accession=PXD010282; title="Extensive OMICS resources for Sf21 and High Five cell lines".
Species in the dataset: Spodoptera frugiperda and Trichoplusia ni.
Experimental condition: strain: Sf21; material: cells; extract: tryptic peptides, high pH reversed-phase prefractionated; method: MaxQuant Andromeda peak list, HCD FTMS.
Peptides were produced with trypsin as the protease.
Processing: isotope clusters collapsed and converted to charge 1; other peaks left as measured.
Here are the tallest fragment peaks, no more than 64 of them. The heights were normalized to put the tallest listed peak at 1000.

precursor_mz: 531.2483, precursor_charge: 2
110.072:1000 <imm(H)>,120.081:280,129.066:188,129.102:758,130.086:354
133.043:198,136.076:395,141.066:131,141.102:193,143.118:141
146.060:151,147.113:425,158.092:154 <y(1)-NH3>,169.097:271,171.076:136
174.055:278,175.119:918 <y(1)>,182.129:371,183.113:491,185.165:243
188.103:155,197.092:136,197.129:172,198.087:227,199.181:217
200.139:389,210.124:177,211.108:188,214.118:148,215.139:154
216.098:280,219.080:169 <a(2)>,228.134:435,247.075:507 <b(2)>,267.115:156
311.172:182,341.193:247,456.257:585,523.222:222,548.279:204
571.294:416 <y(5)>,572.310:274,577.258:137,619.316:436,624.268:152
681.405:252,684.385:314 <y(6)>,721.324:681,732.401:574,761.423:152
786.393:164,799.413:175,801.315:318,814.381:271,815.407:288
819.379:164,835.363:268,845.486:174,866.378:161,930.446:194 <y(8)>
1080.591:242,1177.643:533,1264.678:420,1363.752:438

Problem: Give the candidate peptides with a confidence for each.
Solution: MDMLSAHTR (99%)

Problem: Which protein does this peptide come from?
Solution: Cap-specific mRNA (nucleoside-2'-O-)-methyltransferase 1 (SFRICE_006171, A0A2H1V3E2, Spodoptera frugiperda), residues 869 to 877; number of other genes with the same peptide: 1.